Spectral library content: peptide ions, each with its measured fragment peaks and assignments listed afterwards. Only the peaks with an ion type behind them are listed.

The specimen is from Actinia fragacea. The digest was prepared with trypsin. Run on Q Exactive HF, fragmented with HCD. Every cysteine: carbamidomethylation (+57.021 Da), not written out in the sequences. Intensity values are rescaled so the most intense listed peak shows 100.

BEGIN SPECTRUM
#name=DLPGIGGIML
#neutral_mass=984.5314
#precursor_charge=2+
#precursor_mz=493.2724
#m/e|Intensity|assignment
104.053|100|imm(M)
201.122|96|a2
132.101|76|y1
495.290|53|PGIGGI internal
263.141|41|y2
382.207|31|PGIGG internal
155.081|23|PG internal
268.164|22|LPG internal
757.423|17|y8
610.317|15|b7
229.118|14|b2
228.133|14|GIG internal
383.188|9|b4
325.186|8|PGIG internal
695.404|7|a8
592.305|6|b7-H2O
723.400|5|b8
359.173|5|GGIM internal
705.387|3|b8-H2O
END SPECTRUM
Conf.: 99%